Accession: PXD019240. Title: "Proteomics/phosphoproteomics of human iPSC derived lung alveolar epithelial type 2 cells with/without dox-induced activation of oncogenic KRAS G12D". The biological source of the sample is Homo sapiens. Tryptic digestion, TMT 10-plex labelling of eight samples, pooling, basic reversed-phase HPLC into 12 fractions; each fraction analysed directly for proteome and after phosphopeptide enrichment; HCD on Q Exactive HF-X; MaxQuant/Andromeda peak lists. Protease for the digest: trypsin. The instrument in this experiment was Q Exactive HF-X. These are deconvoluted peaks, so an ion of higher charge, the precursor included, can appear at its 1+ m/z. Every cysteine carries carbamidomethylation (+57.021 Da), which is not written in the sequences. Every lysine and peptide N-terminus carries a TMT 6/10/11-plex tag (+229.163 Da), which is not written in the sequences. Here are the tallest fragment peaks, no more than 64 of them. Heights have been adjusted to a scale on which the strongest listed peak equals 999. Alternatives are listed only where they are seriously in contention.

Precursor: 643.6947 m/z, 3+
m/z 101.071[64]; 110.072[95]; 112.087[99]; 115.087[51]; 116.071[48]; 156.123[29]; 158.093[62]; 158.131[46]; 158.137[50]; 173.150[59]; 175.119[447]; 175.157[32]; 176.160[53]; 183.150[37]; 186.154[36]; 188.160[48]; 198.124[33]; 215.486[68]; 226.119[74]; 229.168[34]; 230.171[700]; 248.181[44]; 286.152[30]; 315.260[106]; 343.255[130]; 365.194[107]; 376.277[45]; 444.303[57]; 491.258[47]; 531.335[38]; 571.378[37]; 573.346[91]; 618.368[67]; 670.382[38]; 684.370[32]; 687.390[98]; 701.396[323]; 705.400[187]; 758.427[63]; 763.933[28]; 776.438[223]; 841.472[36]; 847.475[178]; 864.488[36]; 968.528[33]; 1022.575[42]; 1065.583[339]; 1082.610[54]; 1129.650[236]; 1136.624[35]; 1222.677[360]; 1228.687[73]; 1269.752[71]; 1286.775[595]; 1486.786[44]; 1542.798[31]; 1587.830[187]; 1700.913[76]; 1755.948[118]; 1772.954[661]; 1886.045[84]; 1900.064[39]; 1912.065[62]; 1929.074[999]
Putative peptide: LTSSSAAPQRPISTQR
Conf.: firm, 99%
Intensity explained: 54%
Backbone bonds with an ion: 10 of 15
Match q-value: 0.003
Protein match: Microtubule-associated protein RP/EB family member 1 (MAPRE1, Q15691)
Location: 153-168
Measured neutral mass: 1928.062 Da
Residues the ladder does not order: P8-R10, P11-I12, S13-Q15
Labelled peaks: 101.071 imm. Q | 112.087 imm. R-NH3 | 158.093 y1-NH3 | 175.119 y1 | 230.171 intact tag | 286.152 y2-NH3 | 315.260 a1 | 343.255 b1 | 444.303 b2 | 491.258 y4 | 531.335 b3 | 618.368 b4 | 684.370 y6-NH3 | 687.390 b5-H2O | 701.396 y6 | 705.400 b5 | 758.427 b6-H2O | 776.438 b6 | 847.475 b7 | 968.528 y8-NH3 | 1065.583 y9-NH3 | 1082.610 y9 | 1136.624 y10-NH3 | 1228.687 b10 | 1929.074 parent